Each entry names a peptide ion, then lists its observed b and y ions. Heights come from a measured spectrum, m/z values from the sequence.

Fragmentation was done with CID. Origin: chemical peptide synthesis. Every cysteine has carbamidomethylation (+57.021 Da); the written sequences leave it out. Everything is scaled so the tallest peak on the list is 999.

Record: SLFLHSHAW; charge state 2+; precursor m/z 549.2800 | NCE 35
201.123=140 = b(2)
205.097=187 = y(1)
276.134=250 = y(2)
319.146=75 = y(5)++
343.187=1 = b(6)++
348.192=352 = b(3)
375.688=41 = y(6)++
411.716=299 = b(7)++
413.193=107 = y(3)
447.235=705 = b(8)++
449.222=999 = y(7)++
461.276=78 = b(4)
500.225=295 = y(4)
505.764=57 = y(8)++
598.335=189 = b(5)
637.284=519 = y(5)
685.367=68 = b(6)
750.368=341 = y(6)
822.426=280 = b(7)
893.463=351 = b(8)
897.437=407 = y(7)

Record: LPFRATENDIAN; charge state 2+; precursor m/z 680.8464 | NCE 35
204.098=117 = y(2)
211.144=6 = b(2)
317.182=56 = y(3)
358.213=15 = b(3)
432.209=27 = y(4)
465.246=4 = b(8)++
514.314=203 = b(4)
522.759=999 = b(9)++
546.252=61 = y(5)
575.778=8 = y(10)++
579.301=686 = b(10)++
585.351=128 = b(5)
614.820=779 = b(11)++
624.304=148 = y(11)++
686.398=46 = b(6)
776.342=30 = y(7)
815.441=219 = b(7)
847.379=28 = y(8)
929.484=99 = b(8)
1003.480=32 = y(9)
1044.511=329 = b(9)
1150.549=35 = y(10)
1157.595=801 = b(10)
1228.632=274 = b(11)
1247.601=3 = y(11)

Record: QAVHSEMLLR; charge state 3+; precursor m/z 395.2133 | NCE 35
144.605=2 = y(2)++
175.119=163 = y(1)
200.103=65 = b(2)
201.147=203 = y(3)++
218.619=52 = b(4)++
262.135=138 = b(5)++
266.667=305 = y(4)++
288.203=877 = y(2)
299.171=12 = b(3)
326.656=106 = b(6)++
331.189=16 = y(5)++
374.705=577 = y(6)++
392.176=1 = b(7)++
401.287=999 = y(3)
436.230=72 = b(4)
443.234=352 = y(7)++
448.718=42 = b(8)++
492.768=538 = y(8)++
505.260=9 = b(9)++
523.262=44 = b(5)
528.287=249 = y(9)++
532.328=886 = y(4)
652.305=4 = b(6)
661.370=67 = y(5)
748.402=118 = y(6)
783.345=3 = b(7)
896.429=2 = b(8)

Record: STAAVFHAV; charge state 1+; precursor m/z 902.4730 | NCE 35
260.124=1 = b(3)
326.182=137 = y(3)
331.161=11 = b(4)
430.230=21 = b(5)
473.251=162 = y(4)
572.319=53 = y(5)
577.298=42 = b(6)
643.356=46 = y(6)
714.357=597 = b(7)
714.393=597 = y(7)
785.394=999 = b(8)
815.441=4 = y(8)

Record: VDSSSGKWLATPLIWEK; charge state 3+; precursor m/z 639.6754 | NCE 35
215.103=105 = b(2)
276.155=13 = y(2)
288.163=7 = y(4)++
302.135=30 = b(3)
389.167=11 = b(4)
393.231=488 = y(6)++
424.201=14 = b(8)++
443.755=293 = y(7)++
462.235=97 = y(3)
476.199=26 = b(5)
479.274=28 = y(8)++
480.743=140 = b(9)++
516.261=171 = b(10)++
533.220=7 = b(6)
566.785=487 = b(11)++
575.319=106 = y(4)
661.315=40 = b(7)
671.854=60 = b(13)++
688.403=82 = y(5)
692.903=21 = y(11)++
721.414=105 = y(12)++
728.396=69 = b(14)++
764.930=220 = y(13)++
785.456=999 = y(6)
808.446=80 = y(14)++
821.435=159 = b(15)++
847.394=73 = b(8)
851.962=477 = y(15)++
885.957=40 = b(16)++
886.503=373 = y(7)
909.475=87 = y(16)++
957.540=185 = y(8)
960.479=100 = b(9)
1031.516=105 = b(10)
1070.625=2 = y(9)
1132.563=153 = b(11)
1229.616=1 = b(12)
1256.704=3 = y(10)
1342.700=3 = b(13)
1528.852=2 = y(13)

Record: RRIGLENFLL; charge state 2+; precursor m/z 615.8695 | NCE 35
245.186=112 = y(2)
298.703=50 = b(5)++
313.210=27 = b(2)
363.224=430 = b(6)++
392.254=12 = y(3)
420.246=158 = b(7)++
426.294=22 = b(3)
483.315=69 = b(4)
493.780=474 = b(8)++
506.297=55 = y(4)
537.819=58 = y(9)++
550.322=999 = b(9)++
596.399=39 = b(5)
635.340=4 = y(5)
725.442=90 = b(6)
748.424=5 = y(6)
805.445=35 = y(7)
839.485=32 = b(7)
918.529=16 = y(8)
986.553=69 = b(8)
1074.631=36 = y(9)
1099.637=28 = b(9)

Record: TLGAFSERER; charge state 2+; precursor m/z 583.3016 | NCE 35
175.119=999 = y(1)
215.139=82 = b(2)
272.160=169 = b(3)
304.162=101 = y(2)
338.672=22 = y(5)++
343.198=54 = b(4)
412.206=40 = y(6)++
431.725=143 = b(8)++
447.725=58 = y(7)++
460.263=280 = y(3)
476.236=277 = y(8)++
490.266=98 = b(5)
532.778=160 = y(9)++
577.298=39 = b(6)
589.305=20 = y(4)
676.337=68 = y(5)
706.341=52 = b(7)
823.406=178 = y(6)
862.442=198 = b(8)
894.443=18 = y(7)
951.464=117 = y(8)
991.484=623 = b(9)
1064.548=6 = y(9)

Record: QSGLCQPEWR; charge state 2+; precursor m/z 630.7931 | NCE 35
216.098=16 = b(2)
273.119=13 = b(3)
358.180=14 = y(5)++
361.198=159 = y(2)
386.203=137 = b(4)
438.195=129 = y(6)++
490.241=29 = y(3)
494.737=18 = y(7)++
523.248=26 = y(8)++
546.234=42 = b(5)
566.764=65 = y(9)++
587.294=999 = y(4)
674.293=72 = b(6)
715.352=291 = y(5)
771.345=2 = b(7)
875.383=268 = y(6)
900.388=39 = b(8)
988.467=22 = y(7)
1045.488=88 = y(8)
1086.467=25 = b(9)
1132.520=7 = y(9)

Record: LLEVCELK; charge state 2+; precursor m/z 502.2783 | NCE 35
147.113=13 = y(1)
227.175=263 = b(2)
260.197=28 = y(2)
275.139=3 = y(4)++
356.218=73 = b(3)
389.194=29 = y(6)++
389.239=29 = y(3)
445.736=23 = y(7)++
455.286=43 = b(4)
549.270=107 = y(4)
615.317=9 = b(5)
648.339=205 = y(5)
744.360=23 = b(6)
777.381=999 = y(6)
857.444=57 = b(7)
890.465=49 = y(7)

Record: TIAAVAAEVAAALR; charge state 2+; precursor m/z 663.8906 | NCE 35
215.139=35 = b(2)
286.176=52 = b(3)
288.203=177 = y(2)
357.213=83 = b(4)
359.240=401 = y(3)
365.216=1 = y(7)++
430.277=999 = y(4)
436.253=2 = y(9)++
456.282=124 = b(5)
485.788=10 = y(10)++
501.314=427 = y(5)
521.306=3 = y(11)++
527.319=126 = b(6)
556.825=47 = y(12)++
598.356=93 = b(7)
600.383=252 = y(6)
613.367=4 = y(13)++
727.398=120 = b(8)
729.425=318 = y(7)
800.462=483 = y(8)
826.467=219 = b(9)
871.500=673 = y(9)
897.504=587 = b(10)
968.541=327 = b(11)
970.568=200 = y(10)
1039.578=227 = b(12)
1041.605=80 = y(11)
1112.642=212 = y(12)
1152.662=211 = b(13)
1225.726=1 = y(13)

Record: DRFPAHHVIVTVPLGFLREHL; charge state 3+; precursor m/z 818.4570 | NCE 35
269.161=6 = y(2)
272.135=4 = b(2)
277.656=1 = y(4)++
294.150=2 = b(5)++
334.198=3 = y(5)++
362.680=6 = b(6)++
398.203=9 = y(3)
419.204=11 = b(3)
431.209=128 = b(7)++
436.243=6 = y(7)++
480.744=193 = b(8)++
516.257=9 = b(4)
537.286=245 = b(9)++
541.311=141 = y(9)++
554.305=24 = y(4)
586.820=181 = b(10)++
587.294=146 = b(5)
590.846=21 = y(10)++
637.344=117 = b(11)++
641.369=14 = y(11)++
667.389=36 = y(5)
686.878=123 = b(12)++
724.353=109 = b(6)
735.404=83 = b(13)++
747.446=28 = y(13)++
791.946=68 = b(14)++
814.457=2 = y(6)
861.411=39 = b(7)
865.509=24 = y(15)++
871.478=105 = y(7)
893.991=39 = b(16)++
950.533=73 = b(17)++
960.480=39 = b(8)
969.557=32 = y(17)++
984.562=33 = y(8)
1028.584=38 = b(18)++
1073.564=17 = b(9)
1081.615=999 = y(9)
1091.618=20 = y(19)++
1093.105=53 = b(19)++
1161.635=38 = b(20)++
1169.668=3 = y(20)++
1172.632=15 = b(10)
1180.684=58 = y(10)
1273.680=5 = b(11)
1281.731=85 = y(11)
1372.748=55 = b(12)
1380.800=44 = y(12)
1493.884=30 = y(13)
1582.885=1 = b(14)
1592.952=9 = y(14)

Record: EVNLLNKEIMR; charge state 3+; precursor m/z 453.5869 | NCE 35
153.583=4 = y(2)++
175.119=130 = y(1)
210.125=143 = y(3)++
229.118=34 = b(2)
274.647=20 = y(4)++
306.159=739 = y(2)
338.694=548 = y(5)++
343.161=16 = b(3)
395.716=999 = y(6)++
406.237=28 = b(7)++
419.243=978 = y(3)
452.258=94 = y(7)++
470.759=38 = b(8)++
508.800=493 = y(8)++
527.301=17 = b(9)++
548.286=509 = y(4)
565.821=377 = y(9)++
569.329=33 = b(5)
592.821=52 = b(10)++
615.355=80 = y(10)++
676.381=240 = y(5)
683.372=6 = b(6)
790.424=21 = y(6)
940.510=7 = b(8)

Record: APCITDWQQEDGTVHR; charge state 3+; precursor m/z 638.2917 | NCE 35
206.127=5 = y(3)++
256.651=14 = y(4)++
285.161=157 = y(5)++
312.178=130 = y(2)
329.128=140 = b(3)
342.675=30 = y(6)++
407.196=26 = y(7)++
411.246=124 = y(3)
442.212=151 = b(4)
471.225=46 = y(8)++
512.294=43 = y(4)
535.255=50 = y(9)++
543.260=100 = b(5)
569.315=246 = y(5)
628.294=394 = y(10)++
658.286=183 = b(6)
684.342=272 = y(6)
685.808=225 = y(11)++
736.332=782 = y(12)++
792.874=581 = y(13)++
813.385=253 = y(7)
844.366=103 = b(7)
869.878=156 = b(15)++
872.889=999 = y(14)++
921.415=42 = y(15)++
941.444=176 = y(8)
972.424=120 = b(8)
1069.502=18 = y(9)
1100.483=30 = b(9)
1229.526=13 = b(10)
1255.581=15 = y(10)
1344.552=64 = b(11)
1401.574=1 = b(12)
1502.622=3 = b(13)
1584.740=3 = y(13)
1601.690=3 = b(14)

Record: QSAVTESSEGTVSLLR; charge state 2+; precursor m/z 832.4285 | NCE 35
287.135=54 = b(3)
288.203=89 = y(2)
386.203=94 = b(4)
401.287=118 = y(3)
481.269=34 = y(9)++
487.251=41 = b(5)
488.319=702 = y(4)
524.785=8 = y(10)++
587.388=226 = y(5)
589.307=12 = y(11)++
616.294=121 = b(6)
639.830=103 = y(12)++
688.435=207 = y(6)
689.365=94 = y(13)++
703.326=136 = b(7)
724.883=118 = y(14)++
745.457=650 = y(7)
768.399=133 = y(15)++
790.358=79 = b(8)
874.499=325 = y(8)
919.400=147 = b(9)
961.531=440 = y(9)
976.422=70 = b(10)
1048.563=926 = y(10)
1077.469=80 = b(11)
1176.538=179 = b(12)
1177.606=447 = y(11)
1263.570=48 = b(13)
1278.654=999 = y(12)
1376.654=34 = b(14)
1377.722=178 = y(13)
1448.759=113 = y(14)
1489.738=97 = b(15)
1535.791=13 = y(15)